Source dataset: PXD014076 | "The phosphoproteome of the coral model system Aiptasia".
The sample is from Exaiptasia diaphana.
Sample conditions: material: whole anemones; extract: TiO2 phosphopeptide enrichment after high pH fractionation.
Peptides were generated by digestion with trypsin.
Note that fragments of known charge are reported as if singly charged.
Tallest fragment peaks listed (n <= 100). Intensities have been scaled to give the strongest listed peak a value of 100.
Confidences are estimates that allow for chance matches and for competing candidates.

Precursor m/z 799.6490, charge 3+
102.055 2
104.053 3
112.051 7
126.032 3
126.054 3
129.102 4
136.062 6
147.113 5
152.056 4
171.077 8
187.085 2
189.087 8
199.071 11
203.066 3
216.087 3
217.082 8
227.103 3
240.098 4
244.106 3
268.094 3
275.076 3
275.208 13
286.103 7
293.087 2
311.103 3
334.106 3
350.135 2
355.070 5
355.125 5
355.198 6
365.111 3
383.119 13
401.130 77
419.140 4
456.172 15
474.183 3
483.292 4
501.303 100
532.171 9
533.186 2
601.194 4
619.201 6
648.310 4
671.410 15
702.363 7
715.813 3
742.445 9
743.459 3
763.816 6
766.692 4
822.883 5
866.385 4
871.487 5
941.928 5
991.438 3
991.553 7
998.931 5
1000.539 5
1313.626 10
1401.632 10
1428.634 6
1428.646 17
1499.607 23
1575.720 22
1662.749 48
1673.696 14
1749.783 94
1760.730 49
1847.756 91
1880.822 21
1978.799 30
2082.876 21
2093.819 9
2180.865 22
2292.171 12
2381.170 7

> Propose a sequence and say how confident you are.
ESSDMSSFDES[Phospho]DEEAGIPEKK
Certainty: confident, 99%

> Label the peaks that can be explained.
102.055 → a1
104.053 → imm. M
129.102 → y1-H2O
147.113 → y1
189.087 → a2
199.071 → b2-H2O
203.066 → int. SD
217.082 → b2
227.103 → int. PE
275.208 → y2
286.103 → b3-H2O
334.106 → int. SDM
350.135 → int. SFD
355.198 → int. PEK
401.130 → b4-H2O
419.140 → b4
483.292 → y4-H2O
501.303 → y4
532.171 → b5-H2O
619.201 → b6-H2O
671.410 → y6
742.445 → y7
763.816 → y13^2
871.487 → y8
1000.539 → y9
1313.626 → y12-H3PO4
1428.646 → y13-H3PO4
1575.720 → y14-H3PO4
1662.749 → y15-H3PO4
1673.696 → y14
1749.783 → y16-H3PO4
1760.730 → y15
1847.756 → y16
1880.822 → y17-H3PO4
1978.799 → y17
2082.876 → y19-H3PO4
2093.819 → y18
2180.865 → y19

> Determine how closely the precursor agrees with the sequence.
By calculation the m/z is 799.6490, which means an error of 0.0 ppm.